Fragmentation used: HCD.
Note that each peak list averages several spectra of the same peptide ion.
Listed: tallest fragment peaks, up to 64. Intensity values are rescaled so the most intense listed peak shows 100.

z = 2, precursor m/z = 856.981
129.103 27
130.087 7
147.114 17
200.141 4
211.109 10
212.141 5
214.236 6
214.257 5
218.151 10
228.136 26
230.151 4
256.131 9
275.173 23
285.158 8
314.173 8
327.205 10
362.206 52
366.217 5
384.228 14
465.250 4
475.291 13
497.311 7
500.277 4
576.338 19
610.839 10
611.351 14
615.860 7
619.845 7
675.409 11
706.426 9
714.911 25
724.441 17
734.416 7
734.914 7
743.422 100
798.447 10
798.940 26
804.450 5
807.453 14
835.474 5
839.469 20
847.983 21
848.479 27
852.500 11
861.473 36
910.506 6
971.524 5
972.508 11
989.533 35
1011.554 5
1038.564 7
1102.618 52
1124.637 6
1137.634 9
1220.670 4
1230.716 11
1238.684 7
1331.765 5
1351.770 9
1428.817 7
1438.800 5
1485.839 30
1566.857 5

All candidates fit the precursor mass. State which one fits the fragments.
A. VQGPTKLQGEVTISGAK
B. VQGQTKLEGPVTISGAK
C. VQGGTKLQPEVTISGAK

A, peptide VQGPTKLQGEVTISGAK. b and y ions matched in the spectrum: 31 for A, 21 for B and 22 for C.

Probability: 99%
Identified fragments: y1-H2O at 129.103, y1-NH3 at 130.087, y1 at 147.114, a2 at 200.141, b2-NH3 at 211.109, TK-H2O internal at 212.141, y2 at 218.151, b2 at 228.136, TK internal at 230.151, GPT internal at 256.131, y3 at 275.173, b3 at 285.158, PTK internal at 327.205, y4 at 362.206, GPTK internal at 384.228, b5-H2O at 465.250, y5 at 475.291, y6 at 576.338, b12-H2O^2+ at 610.839, b6 at 611.351, y12^2+ at 615.860, b12^2+ at 619.845, y7 at 675.409, b7-H2O at 706.426, y14^2+ at 714.911, b7 at 724.441, y15-H2O^2+ at 734.416, y15-NH3^2+ at 734.914, y15^2+ at 743.422, y16-H2O^2+ at 798.447, y16-NH3^2+ at 798.940, y8 at 804.450, y16^2+ at 807.453, b8-NH3 at 835.474, prec-H2O^2+ at 847.983, prec-NH3^2+ at 848.479, b8 at 852.500, y9 at 861.473, y10-H2O at 971.524, y10-NH3 at 972.508, y10 at 989.533, b10 at 1038.564, y11 at 1102.618, b11 at 1137.634, b12-H2O at 1220.670, y12 at 1230.716, b12 at 1238.684, y13 at 1331.765, b13 at 1351.770, y14 at 1428.817, b14 at 1438.800, y15 at 1485.839, b16 at 1566.857